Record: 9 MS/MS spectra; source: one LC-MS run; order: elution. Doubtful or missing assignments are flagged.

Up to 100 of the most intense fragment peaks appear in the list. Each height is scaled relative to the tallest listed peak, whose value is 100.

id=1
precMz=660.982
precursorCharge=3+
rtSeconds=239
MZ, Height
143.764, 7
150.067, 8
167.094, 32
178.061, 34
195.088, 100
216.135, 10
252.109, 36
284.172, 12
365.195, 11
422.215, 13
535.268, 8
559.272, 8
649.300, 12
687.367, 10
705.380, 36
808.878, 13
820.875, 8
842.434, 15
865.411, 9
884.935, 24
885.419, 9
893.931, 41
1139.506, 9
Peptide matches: {"GHGLGHGHEQ(+0.98)QHGLGHGHK": "55%", "GHGLGHGHEQQ(+0.98)HGLGHGHK": "40%"}
Same sequence; the site is what is uncertain.
Source protein: Kininogen-1 (KNG1, P01042) | Residues: 458-476
Identified fragments, taking the likeliest candidate: 167.094 (a2); 195.088 (b2); 252.109 (b3); 284.172 (y2); 365.195 (b4); 422.215 (b5); 535.268 (y5); 559.272 (b6); 705.380 (y7); 808.878 (y15^2+); 820.875 (b16^2+); 842.434 (y8); 865.411 (y16^2+); 884.935 (y17-H2O^2+); 885.419 (y17-NH3^2+); 893.931 (y17^2+); 1139.506 (b11)

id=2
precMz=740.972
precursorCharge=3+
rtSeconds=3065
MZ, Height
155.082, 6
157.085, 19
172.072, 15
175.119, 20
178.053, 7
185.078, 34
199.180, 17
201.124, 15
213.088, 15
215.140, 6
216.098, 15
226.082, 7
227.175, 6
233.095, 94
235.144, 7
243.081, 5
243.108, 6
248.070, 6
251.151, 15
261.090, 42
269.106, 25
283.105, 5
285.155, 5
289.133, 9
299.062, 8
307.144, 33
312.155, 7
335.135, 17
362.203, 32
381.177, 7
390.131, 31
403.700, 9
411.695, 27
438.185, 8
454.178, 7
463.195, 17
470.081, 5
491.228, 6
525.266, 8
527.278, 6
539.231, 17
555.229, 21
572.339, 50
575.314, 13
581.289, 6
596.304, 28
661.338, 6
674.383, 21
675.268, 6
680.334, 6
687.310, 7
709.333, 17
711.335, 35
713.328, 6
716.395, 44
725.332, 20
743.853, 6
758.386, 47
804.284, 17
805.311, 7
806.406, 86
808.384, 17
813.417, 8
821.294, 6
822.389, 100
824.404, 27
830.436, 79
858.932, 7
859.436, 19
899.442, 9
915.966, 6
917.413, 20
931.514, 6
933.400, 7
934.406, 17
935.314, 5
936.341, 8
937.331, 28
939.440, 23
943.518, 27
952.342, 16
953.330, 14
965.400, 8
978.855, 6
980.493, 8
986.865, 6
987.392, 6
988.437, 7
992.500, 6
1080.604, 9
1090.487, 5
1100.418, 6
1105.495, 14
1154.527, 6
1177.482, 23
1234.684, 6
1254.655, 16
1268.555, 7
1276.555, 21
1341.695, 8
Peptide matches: {"MHSM(+15.99)N(+0.98)GFMYGNQPGLTMC(+57.02)K": "25%", "MHSMNGFMYGNQ(+0.98)PGLTM(+15.99)C(+57.02)K": "15%", "MHSMN(+0.98)GFMYGNQPGLTM(+15.99)C(+57.02)K": "10%", "MHSMNGFMYGN(+0.98)QPGLTM(+15.99)C(+57.02)K": "10%", "none of these": "40%"}
Same sequence; the site is what is uncertain.
Identified fragments, taking the likeliest candidate: 243.081 (b4-H2O^2+); 269.106 (b2); 289.133 (y2-H2O); 307.144 (y2); 403.700 (y7^2+); 438.185 (y3); 539.231 (y4); 709.333 (y6); 804.284 (b7-H2O); 917.413 (y8-NH3); 933.400 (y16^2+); 935.314 (b8-H2O); 953.330 (b8); 1105.495 (y10); 1268.555 (y11)

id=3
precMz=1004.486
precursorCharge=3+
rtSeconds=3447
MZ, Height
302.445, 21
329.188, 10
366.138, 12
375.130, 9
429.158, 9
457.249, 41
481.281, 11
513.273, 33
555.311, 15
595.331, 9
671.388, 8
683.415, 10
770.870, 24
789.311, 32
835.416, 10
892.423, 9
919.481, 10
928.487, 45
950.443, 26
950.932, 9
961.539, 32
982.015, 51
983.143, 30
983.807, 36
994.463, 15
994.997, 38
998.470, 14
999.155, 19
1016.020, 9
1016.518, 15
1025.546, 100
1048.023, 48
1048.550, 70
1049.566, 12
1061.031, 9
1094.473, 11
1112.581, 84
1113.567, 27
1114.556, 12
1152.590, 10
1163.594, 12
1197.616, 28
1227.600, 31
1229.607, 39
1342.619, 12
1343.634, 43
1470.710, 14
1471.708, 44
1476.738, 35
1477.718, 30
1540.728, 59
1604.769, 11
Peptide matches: {"GMADQ(+0.98)DGLKPTIDKPSEDSPPLEM(+15.99)LGPR": "50%", "none of these": "50%"}
Identified fragments: 329.188 (y3); 375.130 (b4); 513.273 (y9^2+); 555.311 (internal-PTIDK); 770.870 (y14^2+); 789.311 (b8); 892.423 (y16^2+); 928.487 (y8); 950.443 (b18^2+); 961.539 (y9-CH4SO); 983.143 (precursor-CH4SO^3+); 998.470 (precursor-H2O^3+); 1016.020 (y19-CH4SO^2+); 1016.518 (y19-CH4SO^2+ 13C); 1025.546 (y9); 1048.023 (y19^2+); 1112.581 (y10); 1227.600 (y11); 1343.634 (b13); 1471.708 (b14); 1476.738 (y14-CH4SO); 1477.718 (y27^2+); 1540.728 (y14)

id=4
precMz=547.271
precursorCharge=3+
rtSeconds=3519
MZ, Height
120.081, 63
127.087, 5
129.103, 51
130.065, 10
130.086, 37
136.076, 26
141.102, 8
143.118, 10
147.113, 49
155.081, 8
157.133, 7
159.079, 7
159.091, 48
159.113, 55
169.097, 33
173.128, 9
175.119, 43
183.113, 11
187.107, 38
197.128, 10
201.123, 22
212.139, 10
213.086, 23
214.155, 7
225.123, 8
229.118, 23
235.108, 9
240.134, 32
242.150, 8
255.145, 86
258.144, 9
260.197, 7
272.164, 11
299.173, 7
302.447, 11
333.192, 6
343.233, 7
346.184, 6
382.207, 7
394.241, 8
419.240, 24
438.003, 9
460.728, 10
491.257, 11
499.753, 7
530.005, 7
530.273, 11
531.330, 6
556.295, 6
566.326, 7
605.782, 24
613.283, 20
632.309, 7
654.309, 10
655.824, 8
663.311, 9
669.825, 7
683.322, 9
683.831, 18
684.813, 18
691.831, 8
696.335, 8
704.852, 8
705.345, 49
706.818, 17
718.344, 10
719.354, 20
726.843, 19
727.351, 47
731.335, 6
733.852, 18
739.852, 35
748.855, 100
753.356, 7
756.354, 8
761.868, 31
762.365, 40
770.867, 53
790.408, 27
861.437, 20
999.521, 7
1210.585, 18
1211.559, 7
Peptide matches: {"VSALLTPAEQTGTWK + a calcium ion in place of two protons (+37.947 Da) (site open)": "40%", "none of these": "60%"}
Identified fragments: 129.103 (y1-H2O); 130.086 (y1-NH3); 147.113 (y1); 159.091 (imm(W)); 159.113 (a2); 169.097 (b2-H2O); 187.107 (b2); 240.134 (b3-H2O); 258.144 (b3); 333.192 (y2); 491.257 (y4); 683.322 (y12-NH3^2+); 691.831 (y12^2+); 718.344 (y13-H2O^2+); 727.351 (y13^2+); 761.868 (y14-H2O^2+); 762.365 (y14-H2O^2+ 13C); 770.867 (y14^2+)

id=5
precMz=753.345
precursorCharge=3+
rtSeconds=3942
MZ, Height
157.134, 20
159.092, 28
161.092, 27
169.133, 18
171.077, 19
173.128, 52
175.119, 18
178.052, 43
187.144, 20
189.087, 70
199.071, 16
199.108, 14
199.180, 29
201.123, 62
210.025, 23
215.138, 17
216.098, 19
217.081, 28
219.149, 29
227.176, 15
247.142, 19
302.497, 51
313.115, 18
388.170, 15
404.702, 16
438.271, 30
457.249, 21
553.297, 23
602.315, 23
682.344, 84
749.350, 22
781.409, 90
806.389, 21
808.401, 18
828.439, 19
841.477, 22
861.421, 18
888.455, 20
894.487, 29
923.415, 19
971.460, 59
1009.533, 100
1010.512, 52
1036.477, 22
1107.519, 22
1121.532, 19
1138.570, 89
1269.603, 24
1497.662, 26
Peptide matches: {"TSQ(+0.98)NSELNNMQ(+0.98)DLVEDYKK": "40%", "TSQN(+0.98)SELNNMQ(+0.98)DLVEDYKK": "25%", "TSQNSELNNMQ(+0.98)DLVEDYKK selected as M+1": "15%", "TSQNSELN(+0.98)NMQ(+0.98)DLVEDYKK": "10%"}
Source protein: Keratin, type II cytoskeletal 2 epidermal (KRT2, P35908) | Residues: 248-266
Identified fragments, taking the likeliest candidate: 161.092 (a2); 171.077 (b2-H2O); 189.087 (b2); 199.071 (internal-SQ(+0.98)-H2O); 217.081 (internal-SQ(+0.98)); 438.271 (y3); 553.297 (y4); 682.344 (y5); 749.350 (y12^2+); 781.409 (y6); 861.421 (y14-H2O^2+); 894.487 (y7); 1009.533 (y8); 1121.532 (y9-NH3); 1138.570 (y9); 1269.603 (y10); 1497.662 (y12)

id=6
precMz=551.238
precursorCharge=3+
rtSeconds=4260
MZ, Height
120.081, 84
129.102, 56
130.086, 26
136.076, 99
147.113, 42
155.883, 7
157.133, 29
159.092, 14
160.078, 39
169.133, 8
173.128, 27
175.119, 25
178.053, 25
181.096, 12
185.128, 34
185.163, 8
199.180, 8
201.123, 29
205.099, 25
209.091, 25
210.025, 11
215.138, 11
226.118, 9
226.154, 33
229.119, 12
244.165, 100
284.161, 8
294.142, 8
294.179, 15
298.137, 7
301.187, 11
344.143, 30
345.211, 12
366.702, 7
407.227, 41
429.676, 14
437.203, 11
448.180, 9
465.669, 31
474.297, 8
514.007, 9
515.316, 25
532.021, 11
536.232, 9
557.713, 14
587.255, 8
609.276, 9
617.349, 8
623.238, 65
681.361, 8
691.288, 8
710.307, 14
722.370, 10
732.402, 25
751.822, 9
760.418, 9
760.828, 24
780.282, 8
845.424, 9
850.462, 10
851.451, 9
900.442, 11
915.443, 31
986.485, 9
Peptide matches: {"MTSNFPVDLSDYPK and a calcium ion in place of two protons (+37.947 Da), position not fixed by the fragments": "90%"}
Source protein: Apolipoprotein B-100 (APOB, P04114) | Residues: 1189-1202
Identified fragments: 120.081 (imm(F)); 129.102 (y1-H2O); 130.086 (y1-NH3); 136.076 (imm(Y)); 147.113 (y1); 205.099 (a2); 226.154 (y2-H2O); 244.165 (y2); 407.227 (y3); 536.232 (y9^2+); 710.307 (y12^2+); 722.370 (y6); 751.822 (y13-H2O^2+); 760.828 (y13^2+)

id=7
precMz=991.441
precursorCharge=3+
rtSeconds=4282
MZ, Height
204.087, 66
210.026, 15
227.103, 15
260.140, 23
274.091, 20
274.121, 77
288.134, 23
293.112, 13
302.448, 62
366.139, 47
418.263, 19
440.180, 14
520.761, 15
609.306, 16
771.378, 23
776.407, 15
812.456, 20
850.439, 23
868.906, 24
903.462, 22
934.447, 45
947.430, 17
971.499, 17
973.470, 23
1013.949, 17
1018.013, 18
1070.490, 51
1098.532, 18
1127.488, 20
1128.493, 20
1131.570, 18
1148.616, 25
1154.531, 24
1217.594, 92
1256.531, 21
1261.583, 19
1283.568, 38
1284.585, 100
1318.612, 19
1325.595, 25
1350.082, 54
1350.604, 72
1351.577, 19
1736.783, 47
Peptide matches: {"LC(+57.02)MGSGLN(+0.98)LC(+57.02)EPNNKEGYYGYTGAFR": "75%", "none of these": "25%"}
Identified fragments: 274.121 (b2); 771.378 (y7); 868.906 (y15^2+); 934.447 (y8); 947.430 (b9); 1127.488 (y19^2+); 1154.531 (y10); 1283.568 (y11); 1284.585 (y23^2+); 1350.082 (y24^2+); 1736.783 (y15)

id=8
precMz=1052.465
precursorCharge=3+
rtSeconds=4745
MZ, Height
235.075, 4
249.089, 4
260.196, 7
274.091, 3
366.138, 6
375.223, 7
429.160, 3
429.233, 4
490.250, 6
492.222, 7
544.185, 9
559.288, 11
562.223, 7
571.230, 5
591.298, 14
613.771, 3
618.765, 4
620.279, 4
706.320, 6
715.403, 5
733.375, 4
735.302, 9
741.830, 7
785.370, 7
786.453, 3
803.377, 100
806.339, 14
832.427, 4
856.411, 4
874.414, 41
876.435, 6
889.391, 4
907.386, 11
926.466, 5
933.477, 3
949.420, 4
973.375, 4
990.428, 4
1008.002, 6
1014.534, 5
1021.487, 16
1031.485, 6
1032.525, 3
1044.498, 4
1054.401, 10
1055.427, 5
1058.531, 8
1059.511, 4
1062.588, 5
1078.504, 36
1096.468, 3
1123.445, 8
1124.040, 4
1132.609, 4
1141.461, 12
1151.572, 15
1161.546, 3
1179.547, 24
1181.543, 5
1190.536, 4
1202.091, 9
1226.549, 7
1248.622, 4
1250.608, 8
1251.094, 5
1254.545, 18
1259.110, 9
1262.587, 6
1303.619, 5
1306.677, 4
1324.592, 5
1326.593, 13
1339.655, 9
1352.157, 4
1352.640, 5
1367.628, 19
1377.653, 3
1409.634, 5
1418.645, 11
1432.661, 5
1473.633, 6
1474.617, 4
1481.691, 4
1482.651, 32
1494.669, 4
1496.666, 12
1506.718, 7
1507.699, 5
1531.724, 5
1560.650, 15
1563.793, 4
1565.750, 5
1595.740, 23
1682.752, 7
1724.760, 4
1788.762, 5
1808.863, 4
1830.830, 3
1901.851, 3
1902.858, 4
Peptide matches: {"YRGDQDATM(+15.99)SILDISMM(+31.99)TGFAPDTDDLK": "60%", "YRGDQDATM(+15.99)SILDISM(+31.99)MTGFAPDTDDLK": "25%"}
Same sequence; the site is what is uncertain.
Source protein: Complement C3 (C3, P01024) | Residues: 1392-1419
Identified fragments, taking the likeliest candidate: 235.075 (internal-M(+15.99)S); 249.089 (internal-TM(+15.99)); 260.196 (y2); 375.223 (y3); 429.160 (internal-PDTD); 429.233 (internal-SILD); 490.250 (y4); 492.222 (b4); 544.185 (internal-PDTDD); 562.223 (b10-H2O^2+); 571.230 (b10^2+); 591.298 (y5); 618.765 (b11-H2O^2+); 620.279 (b5); 706.320 (y6); 735.302 (b6); 741.830 (b13^2+); 785.370 (y7-H2O); 803.377 (y7); 806.339 (b7); 856.411 (y8-H2O); 874.414 (y8); 889.391 (b8-H2O); 907.386 (b8); 990.428 (b9-CH4SO); 1021.487 (y9); 1078.504 (y10); 1123.445 (b10-H2O); 1141.461 (b10); 1161.546 (y11-H2O); 1179.547 (y11); 1190.536 (b11-CH4SO); 1226.549 (a11); 1254.545 (b11); 1303.619 (b12-CH4SO); 1324.592 (y12-H2O); 1367.628 (b12); 1418.645 (b13-CH4SO); 1473.633 (y13); 1482.651 (b13); 1496.666 (y27^2+); 1560.650 (y14); 1595.740 (b14); 1682.752 (b15); 1788.762 (y16); 1901.851 (y17); 1902.858 (y17 13C)

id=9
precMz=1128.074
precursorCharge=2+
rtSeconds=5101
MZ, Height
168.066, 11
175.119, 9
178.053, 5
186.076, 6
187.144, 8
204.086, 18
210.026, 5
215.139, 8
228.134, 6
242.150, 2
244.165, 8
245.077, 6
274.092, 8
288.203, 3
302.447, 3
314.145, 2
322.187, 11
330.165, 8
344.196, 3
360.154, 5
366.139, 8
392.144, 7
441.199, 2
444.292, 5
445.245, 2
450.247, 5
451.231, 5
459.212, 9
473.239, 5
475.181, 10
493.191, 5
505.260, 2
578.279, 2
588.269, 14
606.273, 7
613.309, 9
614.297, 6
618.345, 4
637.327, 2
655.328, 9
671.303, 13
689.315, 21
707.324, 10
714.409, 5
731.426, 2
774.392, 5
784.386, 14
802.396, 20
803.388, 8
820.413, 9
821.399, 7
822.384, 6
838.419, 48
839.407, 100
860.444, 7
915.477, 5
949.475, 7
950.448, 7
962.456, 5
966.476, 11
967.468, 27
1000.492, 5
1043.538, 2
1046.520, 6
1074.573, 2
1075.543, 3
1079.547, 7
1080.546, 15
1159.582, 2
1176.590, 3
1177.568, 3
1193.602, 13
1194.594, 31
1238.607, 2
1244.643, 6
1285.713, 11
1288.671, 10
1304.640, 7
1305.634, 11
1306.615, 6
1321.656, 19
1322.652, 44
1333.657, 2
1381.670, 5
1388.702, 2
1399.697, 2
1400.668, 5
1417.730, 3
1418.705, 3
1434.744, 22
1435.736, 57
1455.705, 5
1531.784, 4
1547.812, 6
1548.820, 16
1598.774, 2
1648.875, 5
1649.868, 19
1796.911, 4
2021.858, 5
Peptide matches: {"TLDEFTIIQNLQPQ(+0.98)YQFR": "45%", "TLDEFTIIQNLQPQYQ(+0.98)FR": "30%", "TLDEFTIIQNLQ(+0.98)PQYQFR": "15%"}
Same sequence; the site is what is uncertain.
Source protein: Complement C1r subcomponent (C1R, P00736) | Residues: 314-331
Identified fragments, taking the likeliest candidate: 175.119 (y1); 187.144 (a2); 215.139 (b2); 228.134 (internal-NL); 242.150 (internal-IQ); 245.077 (internal-DE); 322.187 (y2); 330.165 (b3); 392.144 (internal-DEF); 441.199 (b4-H2O); 450.247 (y3); 459.212 (b4); 493.191 (internal-DEFT); 578.279 (a5); 588.269 (b5-H2O); 606.273 (b5); 613.309 (y4); 689.315 (b6-H2O); 707.324 (b6); 802.396 (b7-H2O); 820.413 (b7); 822.384 (y6-NH3); 839.407 (y6); 915.477 (b8-H2O); 950.448 (y7-NH3); 967.468 (y7); 1043.538 (b9-H2O); 1080.546 (y8); 1177.568 (y9-NH3); 1194.594 (y9); 1288.671 (b11); 1305.634 (y10-NH3); 1322.652 (y10); 1399.697 (b12-NH3); 1418.705 (y11-NH3); 1435.736 (y11); 1531.784 (y12-NH3); 1548.820 (y12); 1649.868 (y13); 1796.911 (y14)

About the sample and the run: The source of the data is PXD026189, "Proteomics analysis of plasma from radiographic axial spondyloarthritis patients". The biological material was derived from Homo sapiens. Plasma proteomics of biologic-naive axial spondyloarthritis patients before and during treatment with the TNF inhibitor adalimumab, sampled at baseline, day 3-5, week 2 and week 14. Patients were classified as responders or non-responders by ASAS20 at week 14 to find markers of treatment effect and response. Sample conditions: material: depleted plasma; treatment: adalimumab; clinical group: axial spondyloarthritis, non-responder. The digesting enzyme was trypsin. Acquisition instrument: Q Exactive HF.